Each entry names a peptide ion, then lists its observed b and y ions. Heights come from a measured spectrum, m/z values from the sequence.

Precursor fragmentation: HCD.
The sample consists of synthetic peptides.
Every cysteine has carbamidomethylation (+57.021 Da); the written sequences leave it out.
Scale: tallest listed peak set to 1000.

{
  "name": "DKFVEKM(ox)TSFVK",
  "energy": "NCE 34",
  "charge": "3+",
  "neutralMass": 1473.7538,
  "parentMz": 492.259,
  "m_z": [147.113,244.129,246.181,364.686,391.198,393.250,428.733,480.282,490.266,493.255,542.789,581.329,615.297,616.323,619.309,728.365,747.404,856.460,985.502],
  "y": [1000,344,276,25,228,87,196,236,192,155,253,458,32,593,130,252,64,140,145],
  "ann": ["y1","b2","y2","y6^2+","b3","y3","y7^2+","y4","b4","y8^2+","y9^2+","y5","b10^2+","y10^2+","b5","y6","b6","y7","y8"]
}

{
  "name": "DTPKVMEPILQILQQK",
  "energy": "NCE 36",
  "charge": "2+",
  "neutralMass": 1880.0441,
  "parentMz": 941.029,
  "m_z": [147.113,217.082,275.171,403.230,442.230,449.721,506.263,516.314,541.298,629.398,672.339,683.376,757.457,801.381,832.992,870.541,983.625,1011.518,1080.678,1124.602,1209.720,1252.661,1340.761,1439.829],
  "y": [174,154,419,329,138,123,45,965,768,546,163,120,318,244,84,345,33,244,1000,93,206,125,341,167],
  "ann": ["y1","b2","y2","y3","b4","b8^2+","b9^2+","y4","b5","y5","b6","b12^2+","y6","b7","y14^2+","y7","y8","b9","y9","b10","y10","b11","y11","y12"]
}

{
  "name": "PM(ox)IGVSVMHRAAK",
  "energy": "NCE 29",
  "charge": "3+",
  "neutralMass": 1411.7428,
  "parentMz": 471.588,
  "m_z": [147.113,218.150,245.095,291.677,357.197,358.180,406.732,445.288,450.248,499.782,514.269,528.293,582.347,584.835,598.307,601.301,633.826,658.352,700.370,713.388,812.456,899.488],
  "y": [212,44,438,126,157,91,49,49,1000,104,80,424,306,757,57,172,123,467,69,257,71,69],
  "ann": ["y1","y2","b2","y5^2+","y6^2+","b3","y7^2+","y4","y8^2+","y9^2+","b5","y10^2+","y5","y11^2+","b11^2+","b6","b12^2+","y12^2+","b7","y6","y7","y8"]
}

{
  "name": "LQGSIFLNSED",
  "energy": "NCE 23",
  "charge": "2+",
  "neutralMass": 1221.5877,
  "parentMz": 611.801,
  "m_z": [134.045,242.150,263.087,350.119,386.203,464.162,499.287,577.246,646.356,724.315,759.440,837.399,873.483,960.515,1089.557],
  "y": [561,679,424,886,234,873,581,677,751,1000,574,159,508,201,281],
  "ann": ["y1","b2","y2","y3","b4","y4","b5","y5","b6","y6","b7","y7","b8","b9","b10"]
}